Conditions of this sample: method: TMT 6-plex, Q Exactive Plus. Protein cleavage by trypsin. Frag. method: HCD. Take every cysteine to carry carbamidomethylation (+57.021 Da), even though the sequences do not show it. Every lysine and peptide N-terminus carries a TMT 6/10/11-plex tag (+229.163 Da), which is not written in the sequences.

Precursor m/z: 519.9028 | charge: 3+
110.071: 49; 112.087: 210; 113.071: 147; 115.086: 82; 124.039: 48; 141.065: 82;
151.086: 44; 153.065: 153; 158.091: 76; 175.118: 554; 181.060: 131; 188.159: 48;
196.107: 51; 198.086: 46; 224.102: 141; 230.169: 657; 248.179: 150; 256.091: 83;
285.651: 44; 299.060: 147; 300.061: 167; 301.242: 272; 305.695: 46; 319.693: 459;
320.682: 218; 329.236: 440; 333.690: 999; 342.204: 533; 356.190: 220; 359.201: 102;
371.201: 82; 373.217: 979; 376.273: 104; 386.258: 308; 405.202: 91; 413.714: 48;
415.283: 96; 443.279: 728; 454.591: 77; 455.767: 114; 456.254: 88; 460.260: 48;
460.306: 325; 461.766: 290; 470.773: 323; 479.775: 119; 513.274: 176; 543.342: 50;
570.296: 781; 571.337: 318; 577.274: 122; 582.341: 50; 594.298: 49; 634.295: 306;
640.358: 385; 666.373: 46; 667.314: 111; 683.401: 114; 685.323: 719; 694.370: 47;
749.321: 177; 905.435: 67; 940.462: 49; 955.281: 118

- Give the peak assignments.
  y1 +R 175.12 | y3 +PT 373.22 | y5 +GM[Oxidation] 577.27 | y6 +G 634.30 | y7 +D 749.32 | b1 +V 329.24 | b2 +G 386.26 | b3 +G 443.28 | b4 +Q 571.34 | y1-NH3 158.09 | y3-NH3 356.19 | y4-CH4SO 456.25 | y5-CH4SO 513.27 | y6-CH4SO 570.30 | y7-CH4SO 685.32 | b5-H3PO4 640.36 | b9-H3PO4 940.46 | a1 301.24 | a3 415.28 | a4 543.34 | immonium R-NH3 112.09 | whole tag 230.17

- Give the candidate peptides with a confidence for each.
  VGGQS[Phospho]ADGGM[Oxidation]PTR
Confidence: very strong, 99%

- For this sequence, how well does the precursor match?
  The theoretical m/z is 519.9025, which gives an error of +0.6 ppm.

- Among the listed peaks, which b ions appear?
  b1, b2, b3 and b4.